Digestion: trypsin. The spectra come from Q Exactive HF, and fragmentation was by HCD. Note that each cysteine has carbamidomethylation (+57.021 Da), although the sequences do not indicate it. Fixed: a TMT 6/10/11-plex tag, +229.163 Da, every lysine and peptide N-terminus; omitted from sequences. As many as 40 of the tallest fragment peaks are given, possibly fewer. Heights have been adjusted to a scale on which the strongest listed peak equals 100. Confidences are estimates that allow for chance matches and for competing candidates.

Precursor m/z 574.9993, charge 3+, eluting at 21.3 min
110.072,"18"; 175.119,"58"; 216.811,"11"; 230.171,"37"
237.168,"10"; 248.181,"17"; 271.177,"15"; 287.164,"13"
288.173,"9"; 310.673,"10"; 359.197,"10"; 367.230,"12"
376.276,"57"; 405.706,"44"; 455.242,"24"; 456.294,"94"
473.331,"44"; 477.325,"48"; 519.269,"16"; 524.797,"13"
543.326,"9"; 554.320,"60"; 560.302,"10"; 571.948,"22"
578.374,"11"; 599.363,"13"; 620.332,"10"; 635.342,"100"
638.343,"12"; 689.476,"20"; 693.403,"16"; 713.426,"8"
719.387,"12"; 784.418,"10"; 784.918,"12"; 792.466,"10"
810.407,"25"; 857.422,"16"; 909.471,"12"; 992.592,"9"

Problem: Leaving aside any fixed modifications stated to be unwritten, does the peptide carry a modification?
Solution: None to report.

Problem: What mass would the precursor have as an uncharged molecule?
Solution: (m/z − 1.00728) × 3 = 1721.976 Da.

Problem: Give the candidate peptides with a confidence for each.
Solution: HPSSPPVVDTTK
Probability correct: 0.99

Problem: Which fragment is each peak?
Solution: y1 at 376.276, y2 at 477.325, whole tag at 230.171, H immonium at 110.072, y4 at 693.403, b1 at 367.230, b4 at 638.343, y3 at 578.374, b4-H2O at 620.332, b5-H2O++ at 359.197, b4-H2O++ at 310.673, y5 at 792.466, y8++ at 543.326